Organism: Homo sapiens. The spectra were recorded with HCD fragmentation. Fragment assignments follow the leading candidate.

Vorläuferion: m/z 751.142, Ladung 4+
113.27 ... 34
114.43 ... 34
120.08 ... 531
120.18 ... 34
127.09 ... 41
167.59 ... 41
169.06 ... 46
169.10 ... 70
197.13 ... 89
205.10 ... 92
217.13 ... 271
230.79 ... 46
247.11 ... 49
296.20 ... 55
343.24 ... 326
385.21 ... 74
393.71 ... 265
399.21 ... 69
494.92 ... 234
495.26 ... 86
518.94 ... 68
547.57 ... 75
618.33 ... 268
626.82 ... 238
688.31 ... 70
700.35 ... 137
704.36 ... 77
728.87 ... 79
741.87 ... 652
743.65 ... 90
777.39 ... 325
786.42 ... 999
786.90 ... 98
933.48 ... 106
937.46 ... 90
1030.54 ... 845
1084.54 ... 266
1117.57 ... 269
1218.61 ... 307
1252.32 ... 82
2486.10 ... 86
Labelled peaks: 343.24 y(3)+ +PVK | 618.33 y(6)+ +SGM | 786.42 y(8)+ +PA | 393.71 y(8)++ | 933.48 y(9)+ +F | 1030.54 y(10)+ +P | 1117.57 y(11)+ +S | 1218.61 y(12)+ +T | 205.10 b(2)+ +FG | 704.36 b(7)+ | 1084.54 b(11)+ | 626.82 b(13)++ +PA | 700.35 b(14)++ +F | 741.87 b(15)-H2O++ | 777.39 b(16)-H2O++ | 169.10 PA internal | 197.13 PV internal | 120.08 immonium F
Best hit: FGLGELSAHATPAFTAVLTSPFPASGMPVK
Assignment confidence: 90%
Alternatives: none close
Calculated mass: 3000.5419 Da
Bond coverage: 12 of 29
Observed mass: 3000.539 Da
Order taken from the database: F1-G2, L3-S7, A8-T11, P12-A13, T15-L18, P23-A24, S25-M27, P28-K30